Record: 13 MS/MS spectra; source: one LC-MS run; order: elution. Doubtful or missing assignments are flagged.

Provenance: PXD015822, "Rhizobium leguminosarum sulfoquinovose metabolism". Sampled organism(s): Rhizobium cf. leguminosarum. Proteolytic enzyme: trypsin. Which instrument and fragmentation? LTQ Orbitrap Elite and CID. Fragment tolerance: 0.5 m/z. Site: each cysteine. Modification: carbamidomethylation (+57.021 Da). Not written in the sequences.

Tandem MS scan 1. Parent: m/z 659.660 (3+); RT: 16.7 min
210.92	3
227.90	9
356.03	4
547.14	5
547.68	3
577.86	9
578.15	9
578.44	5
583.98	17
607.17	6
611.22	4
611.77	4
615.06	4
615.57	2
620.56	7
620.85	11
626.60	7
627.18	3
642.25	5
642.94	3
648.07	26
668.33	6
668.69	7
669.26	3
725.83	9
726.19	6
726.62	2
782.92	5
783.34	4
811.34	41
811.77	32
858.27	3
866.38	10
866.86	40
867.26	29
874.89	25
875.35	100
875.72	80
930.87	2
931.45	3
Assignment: VQQGNN(deam)NQTNQRPQPPR (prob. 50%); or VQQGNNN(deam)QTNQRPQPPR (prob. 10%); or VQQGNNNQTN(deam)QRPQPPR (prob. 10%); or VQQGN(deam)NNQTNQRPQPPR (prob. 5%)
These differ only in where the modification sits.
Precursor neutral mass: 1975.958 Da
Fragment annotation, taking the likeliest candidate:
210.92	3	unassigned
227.90	9	b2
356.03	4	b3
547.14	5	unassigned
547.68	3	unassigned
577.86	9	unassigned
578.15	9	y15-H2O+++
578.44	5	unassigned
583.98	17	y15+++
607.17	6	unassigned
611.22	4	unassigned
611.77	4	unassigned
615.06	4	unassigned
615.57	2	unassigned
620.56	7	unassigned
620.85	11	y16-H2O+++
626.60	7	unassigned
627.18	3	unassigned
642.25	5	b6
642.94	3	unassigned
648.07	26	unassigned
668.33	6	unassigned
668.69	7	y11++
669.26	3	unassigned
725.83	9	y12++
726.19	6	unassigned
726.62	2	unassigned
782.92	5	y13++
783.34	4	unassigned
811.34	41	y14++
811.77	32	unassigned
858.27	3	unassigned
866.38	10	b8-H2O or y15-H2O++
866.86	40	unassigned
867.26	29	b8-NH3 or y15-NH3++
874.89	25	unassigned
875.35	100	y15++
875.72	80	unassigned
930.87	2	unassigned
931.45	3	unassigned

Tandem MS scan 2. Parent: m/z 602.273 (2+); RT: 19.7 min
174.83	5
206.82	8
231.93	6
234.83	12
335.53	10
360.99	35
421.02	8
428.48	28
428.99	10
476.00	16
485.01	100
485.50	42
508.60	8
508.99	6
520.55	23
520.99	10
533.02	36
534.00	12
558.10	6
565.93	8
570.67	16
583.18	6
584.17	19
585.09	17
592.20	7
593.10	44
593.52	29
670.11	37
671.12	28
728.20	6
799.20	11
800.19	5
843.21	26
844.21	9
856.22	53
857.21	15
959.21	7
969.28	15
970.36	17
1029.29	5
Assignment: YAIGEHGN(deam)GER (prob. 50%); or YALGEHGN(deam)GER (prob. 50%)
I/L variants: identical fragment masses.
Precursor neutral mass: 1202.531 Da
Fragment annotation, taking the likeliest candidate:
174.83	5	y1
206.82	8	a2
231.93	6	unassigned
234.83	12	b2
335.53	10	y6++
360.99	35	y3
421.02	8	unassigned
428.48	28	y8++
428.99	10	unassigned
476.00	16	y4
485.01	100	y9++
485.50	42	unassigned
508.60	8	unassigned
508.99	6	unassigned
520.55	23	y10++
520.99	10	unassigned
533.02	36	y5
534.00	12	unassigned
558.10	6	unassigned
565.93	8	unassigned
570.67	16	unassigned
583.18	6	unassigned
584.17	19	unassigned
585.09	17	unassigned
592.20	7	unassigned
593.10	44	prec-H2O++
593.52	29	unassigned
670.11	37	y6
671.12	28	unassigned
728.20	6	b7
799.20	11	y7
800.19	5	y7 isotope
843.21	26	b8
844.21	9	b8 isotope
856.22	53	y8
857.21	15	y8 isotope
959.21	7	unassigned
969.28	15	y9
970.36	17	unassigned
1029.29	5	b10

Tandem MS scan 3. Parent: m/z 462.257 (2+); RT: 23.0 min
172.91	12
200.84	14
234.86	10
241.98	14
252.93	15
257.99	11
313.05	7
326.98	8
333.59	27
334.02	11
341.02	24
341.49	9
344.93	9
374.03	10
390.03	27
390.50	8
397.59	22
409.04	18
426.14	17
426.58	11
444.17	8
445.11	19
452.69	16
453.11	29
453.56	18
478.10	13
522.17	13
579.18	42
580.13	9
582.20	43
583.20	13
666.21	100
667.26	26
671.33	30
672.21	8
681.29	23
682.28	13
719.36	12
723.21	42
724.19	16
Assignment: SGISGLRPH (prob. 99%)
Elemental formula: C39H66N14O12
Backbone bonds with an ion: 5 of 8
Source protein: Cell division protein FtsZ (ftsZ, A0AAE2SWG7)
Protein positions: 6-14
Precursor neutral mass: 922.499 Da
Termini: one end was not made by the enzyme
Fragment annotation:
172.91	12	unassigned
200.84	14	unassigned
234.86	10	unassigned
241.98	14	unassigned
252.93	15	y2
257.99	11	b3
313.05	7	unassigned
326.98	8	b4-H2O
333.59	27	y6++
334.02	11	unassigned
341.02	24	unassigned
341.49	9	unassigned
344.93	9	unassigned
374.03	10	unassigned
390.03	27	unassigned
390.50	8	unassigned
397.59	22	unassigned
409.04	18	y3
426.14	17	unassigned
426.58	11	unassigned
444.17	8	unassigned
445.11	19	unassigned
452.69	16	unassigned
453.11	29	prec-H2O++
453.56	18	unassigned
478.10	13	unassigned
522.17	13	y4
579.18	42	y5
580.13	9	y5 isotope
582.20	43	unassigned
583.20	13	unassigned
666.21	100	y6
667.26	26	y6 isotope
671.33	30	b7
672.21	8	b7 isotope
681.29	23	unassigned
682.28	13	unassigned
719.36	12	unassigned
723.21	42	unassigned
724.19	16	unassigned

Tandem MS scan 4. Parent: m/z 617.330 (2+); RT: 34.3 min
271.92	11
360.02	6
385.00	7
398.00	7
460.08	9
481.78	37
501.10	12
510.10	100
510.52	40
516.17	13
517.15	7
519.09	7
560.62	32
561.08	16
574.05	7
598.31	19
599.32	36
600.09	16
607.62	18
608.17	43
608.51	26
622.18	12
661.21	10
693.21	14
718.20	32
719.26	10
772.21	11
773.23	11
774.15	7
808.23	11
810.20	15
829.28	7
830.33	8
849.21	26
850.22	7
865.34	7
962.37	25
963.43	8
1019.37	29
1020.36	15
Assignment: ITGPGN(deam)AYVAAAK (prob. 98%)
Elemental formula: C55H88N14O18
Backbone bonds with an ion: 8 of 12
Precursor neutral mass: 1232.645 Da
Fragment annotation:
271.92	11	b3
360.02	6	y4
385.00	7	unassigned
398.00	7	a5
460.08	9	unassigned
481.78	37	y10++
501.10	12	unassigned
510.10	100	y11++
510.52	40	unassigned
516.17	13	unassigned
517.15	7	unassigned
519.09	7	unassigned
560.62	32	y12++
561.08	16	unassigned
574.05	7	unassigned
598.31	19	unassigned
599.32	36	unassigned
600.09	16	unassigned
607.62	18	unassigned
608.17	43	prec-H2O++
608.51	26	unassigned
622.18	12	y6
661.21	10	unassigned
693.21	14	y7
718.20	32	unassigned
719.26	10	unassigned
772.21	11	unassigned
773.23	11	unassigned
774.15	7	unassigned
808.23	11	y8
810.20	15	unassigned
829.28	7	unassigned
830.33	8	unassigned
849.21	26	unassigned
850.22	7	unassigned
865.34	7	y9
962.37	25	y10
963.43	8	y10 isotope
1019.37	29	y11
1020.36	15	y11 isotope

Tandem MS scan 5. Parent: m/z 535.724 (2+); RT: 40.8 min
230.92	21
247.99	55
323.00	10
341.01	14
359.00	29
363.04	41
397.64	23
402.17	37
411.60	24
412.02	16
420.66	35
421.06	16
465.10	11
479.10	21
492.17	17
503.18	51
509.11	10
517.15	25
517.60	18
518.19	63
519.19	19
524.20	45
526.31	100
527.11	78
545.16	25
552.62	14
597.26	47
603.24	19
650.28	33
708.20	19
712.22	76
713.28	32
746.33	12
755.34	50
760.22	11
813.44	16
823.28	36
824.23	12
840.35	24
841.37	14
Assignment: N(deam)DQWYDTK (prob. 95%)
Elemental formula: C47H63N11O18
Backbone bonds with an ion: 5 of 7
Precursor neutral mass: 1069.433 Da
Fragment annotation:
230.92	21	b2
247.99	55	y2
323.00	10	unassigned
341.01	14	b3-H2O
359.00	29	b3
363.04	41	y3
397.64	23	unassigned
402.17	37	unassigned
411.60	24	unassigned
412.02	16	unassigned
420.66	35	y6++
421.06	16	unassigned
465.10	11	unassigned
479.10	21	unassigned
492.17	17	unassigned
503.18	51	unassigned
509.11	10	y4-NH3
517.15	25	unassigned
517.60	18	unassigned
518.19	63	unassigned
519.19	19	unassigned
524.20	45	unassigned
526.31	100	y4
527.11	78	unassigned
545.16	25	b4
552.62	14	unassigned
597.26	47	unassigned
603.24	19	unassigned
650.28	33	unassigned
708.20	19	b5
712.22	76	y5
713.28	32	y5 isotope
746.33	12	unassigned
755.34	50	unassigned
760.22	11	unassigned
813.44	16	unassigned
823.28	36	b6
824.23	12	b6 isotope
840.35	24	y6
841.37	14	y6 isotope

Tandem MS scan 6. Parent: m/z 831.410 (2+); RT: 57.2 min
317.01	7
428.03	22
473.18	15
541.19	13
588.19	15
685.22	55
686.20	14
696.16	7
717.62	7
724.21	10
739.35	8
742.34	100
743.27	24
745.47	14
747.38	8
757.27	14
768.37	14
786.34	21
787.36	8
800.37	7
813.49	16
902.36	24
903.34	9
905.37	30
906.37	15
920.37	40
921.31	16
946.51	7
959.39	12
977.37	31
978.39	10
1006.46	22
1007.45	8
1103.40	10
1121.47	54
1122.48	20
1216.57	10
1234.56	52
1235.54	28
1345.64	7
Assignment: GDVGVIDTYGPN(deam)GVAAR (prob. 98%)
Elemental formula: C71H112N20O26
Backbone bonds with an ion: 11 of 16
Precursor neutral mass: 1660.805 Da
Fragment annotation:
317.01	7	y3
428.03	22	b5
473.18	15	y5
541.19	13	b6
588.19	15	y6
685.22	55	y7
686.20	14	y7 isotope
696.16	7	y14++
717.62	7	unassigned
724.21	10	unassigned
739.35	8	b8-H2O
742.34	100	y8
743.27	24	y8 isotope
745.47	14	y15++
747.38	8	unassigned
757.27	14	b8
768.37	14	unassigned
786.34	21	unassigned
787.36	8	unassigned
800.37	7	unassigned
813.49	16	unassigned
902.36	24	b9-H2O
903.34	9	b9-H2O isotope
905.37	30	y9
906.37	15	y9 isotope
920.37	40	b9
921.31	16	b9 isotope
946.51	7	unassigned
959.39	12	b10-H2O
977.37	31	b10
978.39	10	b10 isotope
1006.46	22	y10
1007.45	8	y10 isotope
1103.40	10	y11-H2O
1121.47	54	y11
1122.48	20	y11 isotope
1216.57	10	y12-H2O
1234.56	52	y12
1235.54	28	y12 isotope
1345.64	7	b14

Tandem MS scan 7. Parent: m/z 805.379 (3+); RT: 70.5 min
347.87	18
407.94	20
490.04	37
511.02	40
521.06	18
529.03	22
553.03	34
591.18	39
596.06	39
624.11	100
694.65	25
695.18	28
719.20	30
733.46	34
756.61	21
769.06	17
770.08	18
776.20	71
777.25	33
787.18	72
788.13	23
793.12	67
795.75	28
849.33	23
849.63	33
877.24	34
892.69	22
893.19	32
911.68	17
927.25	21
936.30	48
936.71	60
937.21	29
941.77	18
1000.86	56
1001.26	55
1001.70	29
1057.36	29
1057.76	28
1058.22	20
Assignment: EGLIESSGKPDEM(ox)FTGGATPAFR via the M+1 peak (prob. 90%)
Elemental formula: C104H161N27O37S
Backbone bonds with an ion: 12 of 22
Precursor neutral mass: 2413.115 Da (M+1 peak)
Fragment annotation:
347.87	18	unassigned
407.94	20	unassigned
490.04	37	y4
511.02	40	unassigned
521.06	18	unassigned
529.03	22	unassigned
553.03	34	unassigned
591.18	39	y5
596.06	39	unassigned
624.11	100	unassigned
694.65	25	unassigned
695.18	28	b13++
719.20	30	y7
733.46	34	unassigned
756.61	21	y14++
769.06	17	b14++
770.08	18	unassigned
776.20	71	y8
777.25	33	y8 isotope
787.18	72	unassigned
788.13	23	unassigned
793.12	67	unassigned
795.75	28	unassigned
849.33	23	unassigned
849.63	33	y16++
877.24	34	y9
892.69	22	unassigned
893.19	32	y17++
911.68	17	b18++
927.25	21	y18-H2O++
936.30	48	unassigned
936.71	60	y18++
937.21	29	unassigned
941.77	18	unassigned
1000.86	56	y19++
1001.26	55	unassigned
1001.70	29	unassigned
1057.36	29	y20++
1057.76	28	unassigned
1058.22	20	unassigned

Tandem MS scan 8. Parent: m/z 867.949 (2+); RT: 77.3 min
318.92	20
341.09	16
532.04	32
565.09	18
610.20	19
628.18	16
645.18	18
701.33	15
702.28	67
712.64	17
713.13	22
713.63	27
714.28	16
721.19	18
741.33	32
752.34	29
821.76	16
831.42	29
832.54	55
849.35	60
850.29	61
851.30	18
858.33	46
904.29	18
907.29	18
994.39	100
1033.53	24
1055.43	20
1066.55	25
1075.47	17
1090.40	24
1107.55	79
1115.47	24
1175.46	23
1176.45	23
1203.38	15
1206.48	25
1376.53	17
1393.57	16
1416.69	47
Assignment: AAGVTEVIYEGINVGDK (prob. 99%)
Elemental formula: C76H123N19O27
Backbone bonds with an ion: 9 of 16
Precursor neutral mass: 1733.883 Da
Termini: one end was not made by the enzyme
Fragment annotation:
318.92	20	y3
341.09	16	unassigned
532.04	32	y5
565.09	18	unassigned
610.20	19	b7-H2O
628.18	16	b7
645.18	18	y6
701.33	15	unassigned
702.28	67	y7
712.64	17	unassigned
713.13	22	unassigned
713.63	27	unassigned
714.28	16	unassigned
721.19	18	unassigned
741.33	32	b8
752.34	29	unassigned
821.76	16	unassigned
831.42	29	y8
832.54	55	y16++
849.35	60	unassigned
850.29	61	unassigned
851.30	18	unassigned
858.33	46	unassigned
904.29	18	b9
907.29	18	unassigned
994.39	100	y9
1033.53	24	b10
1055.43	20	unassigned
1066.55	25	unassigned
1075.47	17	unassigned
1090.40	24	b11
1107.55	79	y10
1115.47	24	unassigned
1175.46	23	unassigned
1176.45	23	unassigned
1203.38	15	b12
1206.48	25	y11
1376.53	17	unassigned
1393.57	16	unassigned
1416.69	47	b14

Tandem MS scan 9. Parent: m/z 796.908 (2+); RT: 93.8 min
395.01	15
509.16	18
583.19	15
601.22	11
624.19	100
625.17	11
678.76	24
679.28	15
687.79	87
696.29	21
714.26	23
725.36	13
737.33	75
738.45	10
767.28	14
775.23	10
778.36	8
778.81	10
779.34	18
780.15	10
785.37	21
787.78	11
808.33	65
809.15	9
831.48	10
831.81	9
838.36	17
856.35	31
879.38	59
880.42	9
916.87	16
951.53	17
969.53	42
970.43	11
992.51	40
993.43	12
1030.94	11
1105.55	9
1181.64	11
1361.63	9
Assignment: MSPATLLAALN(deam)NYGR (prob. 75%); or MSPATLLAALNN(deam)YGR (prob. 25%)
These differ only in where the modification sits.
Precursor neutral mass: 1591.801 Da
Fragment annotation, taking the likeliest candidate:
395.01	15	y3
509.16	18	y4
583.19	15	b6-H2O
601.22	11	b6
624.19	100	y5
625.17	11	y5 isotope
678.76	24	unassigned
679.28	15	unassigned
687.79	87	y13++
696.29	21	b7-H2O
714.26	23	b7
725.36	13	unassigned
737.33	75	y6
738.45	10	y6 isotope
767.28	14	b8-H2O
775.23	10	unassigned
778.36	8	unassigned
778.81	10	unassigned
779.34	18	unassigned
780.15	10	unassigned
785.37	21	b8
787.78	11	prec-H2O++
808.33	65	y7
809.15	9	y7 isotope
831.48	10	unassigned
831.81	9	unassigned
838.36	17	b9-H2O
856.35	31	b9
879.38	59	y8
880.42	9	y8 isotope
916.87	16	unassigned
951.53	17	b10-H2O
969.53	42	b10
970.43	11	b10 isotope
992.51	40	y9
993.43	12	y9 isotope
1030.94	11	unassigned
1105.55	9	y10
1181.64	11	unassigned
1361.63	9	b13

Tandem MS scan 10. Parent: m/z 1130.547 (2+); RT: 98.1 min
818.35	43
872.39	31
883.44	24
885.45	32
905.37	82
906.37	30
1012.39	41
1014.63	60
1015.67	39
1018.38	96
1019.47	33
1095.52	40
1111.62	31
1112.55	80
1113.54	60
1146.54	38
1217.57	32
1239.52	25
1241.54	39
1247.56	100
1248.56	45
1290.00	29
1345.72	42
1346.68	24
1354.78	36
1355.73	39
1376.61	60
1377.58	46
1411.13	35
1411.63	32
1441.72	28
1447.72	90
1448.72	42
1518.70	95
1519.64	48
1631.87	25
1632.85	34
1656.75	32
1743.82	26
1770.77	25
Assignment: NGLEDVIAAETQLSDVDGEAGR via the M+1 peak (prob. 90%)
Elemental formula: C92H151N27O39
Backbone bonds with an ion: 10 of 21
Precursor neutral mass: 2259.079 Da (M+1 peak)
Fragment annotation:
818.35	43	y8
872.39	31	unassigned
883.44	24	b9
885.45	32	unassigned
905.37	82	y9
906.37	30	y9 isotope
1012.39	41	b10
1014.63	60	unassigned
1015.67	39	unassigned
1018.38	96	y10
1019.47	33	y10 isotope
1095.52	40	b11-H2O
1111.62	31	unassigned
1112.55	80	unassigned
1113.54	60	unassigned
1146.54	38	y11
1217.57	32	unassigned
1239.52	25	unassigned
1241.54	39	b12
1247.56	100	y12
1248.56	45	y12 isotope
1290.00	29	unassigned
1345.72	42	unassigned
1346.68	24	unassigned
1354.78	36	b13
1355.73	39	unassigned
1376.61	60	y13
1377.58	46	y13 isotope
1411.13	35	unassigned
1411.63	32	unassigned
1441.72	28	b14
1447.72	90	y14
1448.72	42	y14 isotope
1518.70	95	y15
1519.64	48	y15 isotope
1631.87	25	y16
1632.85	34	unassigned
1656.75	32	unassigned
1743.82	26	unassigned
1770.77	25	b17

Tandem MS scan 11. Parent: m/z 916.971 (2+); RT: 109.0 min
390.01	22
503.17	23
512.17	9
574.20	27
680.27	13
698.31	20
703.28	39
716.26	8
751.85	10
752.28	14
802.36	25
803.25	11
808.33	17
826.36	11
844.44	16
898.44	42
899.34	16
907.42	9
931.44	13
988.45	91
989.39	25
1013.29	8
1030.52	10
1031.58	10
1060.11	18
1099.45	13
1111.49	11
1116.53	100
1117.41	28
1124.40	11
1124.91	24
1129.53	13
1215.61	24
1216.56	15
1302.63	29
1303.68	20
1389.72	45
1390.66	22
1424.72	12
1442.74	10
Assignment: ESLLSSVQGEVEALTGGR via the M+1 peak (prob. 99%)
Elemental formula: C76H130N22O30
Backbone bonds with an ion: 13 of 17
Precursor neutral mass: 1831.927 Da (M+1 peak)
Fragment annotation:
390.01	22	y4
503.17	23	y5
512.17	9	b5-H2O
574.20	27	y6
680.27	13	unassigned
698.31	20	b7-H2O
703.28	39	y7
716.26	8	b7
751.85	10	y15++
752.28	14	unassigned
802.36	25	y8
803.25	11	y8 isotope
808.33	17	y16++
826.36	11	b8-H2O
844.44	16	b8
898.44	42	unassigned
899.34	16	unassigned
907.42	9	prec-H2O++
931.44	13	y9
988.45	91	y10
989.39	25	y10 isotope
1013.29	8	unassigned
1030.52	10	b10
1031.58	10	unassigned
1060.11	18	unassigned
1099.45	13	y11-NH3
1111.49	11	b11-H2O
1116.53	100	y11
1117.41	28	y11 isotope
1124.40	11	unassigned
1124.91	24	unassigned
1129.53	13	b11
1215.61	24	y12
1216.56	15	y12 isotope
1302.63	29	y13
1303.68	20	y13 isotope
1389.72	45	y14
1390.66	22	y14 isotope
1424.72	12	b14-H2O
1442.74	10	b14

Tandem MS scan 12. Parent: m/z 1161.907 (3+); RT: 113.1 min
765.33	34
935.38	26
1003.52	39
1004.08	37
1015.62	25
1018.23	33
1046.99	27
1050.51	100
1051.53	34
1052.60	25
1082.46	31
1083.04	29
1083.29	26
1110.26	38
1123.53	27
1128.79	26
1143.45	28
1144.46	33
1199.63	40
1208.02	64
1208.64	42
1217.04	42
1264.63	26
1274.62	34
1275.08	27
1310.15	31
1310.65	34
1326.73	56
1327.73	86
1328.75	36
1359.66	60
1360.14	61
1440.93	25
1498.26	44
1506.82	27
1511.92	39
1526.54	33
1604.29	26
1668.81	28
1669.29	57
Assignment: VEPLAAEIGATLVGHCDVADEATIDAVFENVEK via the M+1 peak (prob. 90%)
Elemental formula: C151H240N38O54S
Backbone bonds with an ion: 8 of 32
Precursor neutral mass: 3482.699 Da (M+1 peak)
Fragment annotation:
765.33	34	y6
935.38	26	y8
1003.52	39	unassigned
1004.08	37	unassigned
1015.62	25	y29+++
1018.23	33	unassigned
1046.99	27	unassigned
1050.51	100	y9
1051.53	34	y9 isotope
1052.60	25	unassigned
1082.46	31	unassigned
1083.04	29	unassigned
1083.29	26	unassigned
1110.26	38	b22++ or y20++
1123.53	27	unassigned
1128.79	26	y32+++
1143.45	28	unassigned
1144.46	33	unassigned
1199.63	40	unassigned
1208.02	64	unassigned
1208.64	42	unassigned
1217.04	42	b24++
1264.63	26	y11 or b13
1274.62	34	b25++
1275.08	27	unassigned
1310.15	31	b26++
1310.65	34	unassigned
1326.73	56	unassigned
1327.73	86	unassigned
1328.75	36	unassigned
1359.66	60	unassigned
1360.14	61	b27++
1440.93	25	b15-H2O
1498.26	44	unassigned
1506.82	27	unassigned
1511.92	39	unassigned
1526.54	33	unassigned
1604.29	26	b31++
1668.81	28	unassigned
1669.29	57	b32++

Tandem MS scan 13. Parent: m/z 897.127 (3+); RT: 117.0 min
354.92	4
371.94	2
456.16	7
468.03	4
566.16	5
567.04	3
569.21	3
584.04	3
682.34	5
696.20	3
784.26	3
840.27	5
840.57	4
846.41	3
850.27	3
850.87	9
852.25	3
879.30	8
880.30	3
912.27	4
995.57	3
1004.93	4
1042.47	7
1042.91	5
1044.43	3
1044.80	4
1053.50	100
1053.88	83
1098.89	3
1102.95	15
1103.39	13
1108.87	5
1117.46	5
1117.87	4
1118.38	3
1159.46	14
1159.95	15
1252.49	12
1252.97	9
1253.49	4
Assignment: QGWLVPLDNLGANYDVDDLLPAIR plus a sodium ion in place of a proton (+21.982 Da), site not determined (prob. 40%)
Precursor neutral mass: 2688.359 Da
Fragment annotation:
354.92	4	unassigned
371.94	2	b3
456.16	7	y4
468.03	4	b4-NH3
566.16	5	b5-H2O
567.04	3	unassigned
569.21	3	y5
584.04	3	b5
682.34	5	y6
696.20	3	unassigned
784.26	3	unassigned
840.27	5	unassigned
840.57	4	unassigned
846.41	3	unassigned
850.27	3	unassigned
850.87	9	unassigned
852.25	3	unassigned
879.30	8	unassigned
880.30	3	unassigned
912.27	4	y8
995.57	3	unassigned
1004.93	4	unassigned
1042.47	7	unassigned
1042.91	5	unassigned
1044.43	3	unassigned
1044.80	4	unassigned
1053.50	100	y19++
1053.88	83	unassigned
1098.89	3	unassigned
1102.95	15	y20++
1103.39	13	unassigned
1108.87	5	unassigned
1117.46	5	b20++
1117.87	4	unassigned
1118.38	3	unassigned
1159.46	14	unassigned
1159.95	15	y21++
1252.49	12	y22++
1252.97	9	unassigned
1253.49	4	unassigned